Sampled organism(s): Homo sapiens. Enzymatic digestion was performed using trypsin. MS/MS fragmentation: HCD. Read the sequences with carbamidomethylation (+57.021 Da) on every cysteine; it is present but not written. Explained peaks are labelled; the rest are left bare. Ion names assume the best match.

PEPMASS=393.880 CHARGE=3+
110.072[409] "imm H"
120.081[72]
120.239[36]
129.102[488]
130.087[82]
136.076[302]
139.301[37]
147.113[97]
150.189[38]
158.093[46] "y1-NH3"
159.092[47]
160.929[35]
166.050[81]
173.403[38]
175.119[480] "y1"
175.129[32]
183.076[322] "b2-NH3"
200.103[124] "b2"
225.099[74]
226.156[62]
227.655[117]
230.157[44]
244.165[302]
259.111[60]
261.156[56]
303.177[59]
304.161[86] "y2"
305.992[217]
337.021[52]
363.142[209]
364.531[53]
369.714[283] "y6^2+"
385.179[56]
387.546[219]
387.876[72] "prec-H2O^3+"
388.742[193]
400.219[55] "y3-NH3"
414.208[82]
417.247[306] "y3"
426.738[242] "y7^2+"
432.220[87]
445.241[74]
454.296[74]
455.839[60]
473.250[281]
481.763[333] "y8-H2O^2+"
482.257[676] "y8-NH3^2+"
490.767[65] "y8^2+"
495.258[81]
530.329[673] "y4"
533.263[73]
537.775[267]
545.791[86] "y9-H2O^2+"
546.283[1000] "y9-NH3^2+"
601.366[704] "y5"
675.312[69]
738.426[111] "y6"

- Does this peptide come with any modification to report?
  No modification to report.

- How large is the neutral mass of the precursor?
  Result 1178.618 Da; calc: (m/z − 1.00728) × 3.

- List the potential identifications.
  AQQNHALLER, very strong

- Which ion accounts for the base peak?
  The ion observed at m/z 546.283 is y9-NH3^2+. It represents the last 9 residues (QQNHALLER), charge 2+ after loss of ammonia.

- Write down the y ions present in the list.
  y1, y2, y3, y4, y5, y6, y7 and y8.